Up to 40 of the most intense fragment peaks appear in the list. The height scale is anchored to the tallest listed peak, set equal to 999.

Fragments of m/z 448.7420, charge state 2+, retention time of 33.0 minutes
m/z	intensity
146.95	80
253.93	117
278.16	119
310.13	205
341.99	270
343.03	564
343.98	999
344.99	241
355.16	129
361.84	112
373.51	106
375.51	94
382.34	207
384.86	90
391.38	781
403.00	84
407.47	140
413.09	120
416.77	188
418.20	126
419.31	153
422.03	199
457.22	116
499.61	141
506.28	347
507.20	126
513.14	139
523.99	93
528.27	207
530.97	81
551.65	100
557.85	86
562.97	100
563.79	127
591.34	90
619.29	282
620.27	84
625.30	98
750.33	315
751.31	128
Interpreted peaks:
| m/z | ion |
|---|---|
| 146.95 | y1 +K |
| 278.16 | y2 +M |
| 528.27 | y4 +HL |
| 625.30 | y5 +P |
| 506.28 | b4 |
| 619.29 | b5 +L |
| 750.33 | b6 +M |
| 591.34 | a5 |
| 391.38 | y3 or y6²⁺ |
| 507.20 | b4+i |
| 620.27 | b5+i |
| 751.31 | b6+i |
ID: DRPHLMK, almost certain
Modified residues: none
Elemental formula: C38H65N13O10S
Calculated mass: 895.4698 Da
Share of listed intensity explained: 34%
Bonds covered: 5 of 6
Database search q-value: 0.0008
Protein: Large ribosomal subunit protein eL6 (rpl6, P79071)
Protein positions: 188-194
Measured neutral mass: 895.469 Da
Specificity: one end was not made by the enzyme
Order not shown by the fragments: D1-R2

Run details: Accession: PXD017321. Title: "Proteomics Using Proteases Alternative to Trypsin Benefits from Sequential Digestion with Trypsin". Source species: Schizosaccharomyces pombe OY26. Conditions of this sample: strain: oy26; material: whole cell lysate; extract: in-gel digest with AspN. Digestion: Asp-N. Instrument: LTQ Orbitrap Elite; fragmentation: CID. Fragments were measured at unit resolution, so match them within 0.5 m/z.